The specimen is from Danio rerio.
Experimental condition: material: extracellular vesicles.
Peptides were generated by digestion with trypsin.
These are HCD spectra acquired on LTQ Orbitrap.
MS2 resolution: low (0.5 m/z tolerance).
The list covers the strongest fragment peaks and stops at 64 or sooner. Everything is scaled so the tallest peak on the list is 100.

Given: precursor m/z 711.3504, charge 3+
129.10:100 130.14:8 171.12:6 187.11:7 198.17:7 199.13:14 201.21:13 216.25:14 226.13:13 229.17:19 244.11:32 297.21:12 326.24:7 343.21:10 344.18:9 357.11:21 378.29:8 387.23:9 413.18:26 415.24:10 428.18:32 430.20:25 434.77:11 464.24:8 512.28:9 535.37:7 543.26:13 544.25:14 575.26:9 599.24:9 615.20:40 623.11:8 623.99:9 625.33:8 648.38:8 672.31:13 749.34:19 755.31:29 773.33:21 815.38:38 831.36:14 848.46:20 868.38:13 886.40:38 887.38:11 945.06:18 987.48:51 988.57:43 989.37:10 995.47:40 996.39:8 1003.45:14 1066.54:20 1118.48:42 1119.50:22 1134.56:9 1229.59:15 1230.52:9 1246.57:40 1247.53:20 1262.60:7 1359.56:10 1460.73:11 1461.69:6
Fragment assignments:
- 413.18: y3 +HEK
- 544.25: y4 +M
- 615.20: y5 +A
- 815.38: y7 +SL
- 987.48: y9 +TA
- 1118.48: y10 +M
- 1359.56: y12 +IQ
- 1460.73: y13 +T
- 945.06: y17 2+
- 244.11: b2 +[Carbamidomethyl]-VS
- 430.20: b4 +AD
- 543.26: b5 +L
- 672.31: b6 +E
- 773.33: b7 +T
- 387.23: b7 2+
- 198.17: y3-H2O 2+
- 226.13: b2-H2O
- 297.21: b3-H2O
- 755.31: b7-H2O
- 129.10: a1 or y1-H2O
- 623.99: y11 2+ or b11 2+
- 868.38: b8-H2O or y8-H2O
- 886.40: y8 or b8
- 1229.59: b11-NH3 or y11-NH3
- 1246.57: y11 or b11
- 1119.50: y10 13C
- 1461.69: y13 13C
Likeliest peptide: [Carbamidomethyl]-VSADLETIQMTASLAMHEK
Match confidence: 0.85
Alternative assignments: none in contention
Share of listed intensity explained: 57%; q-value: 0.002; From protein: Vitellogenin 4 precursor (vtg4, A0A8M1NAN4); Location: 406-424; Taxon: Danio rerio; Precursor neutral mass: 2131.029 Da; Order not shown by the fragments: V1-S2, A3-D4, I8-Q9, T11-A12, S13-L14, H17-K19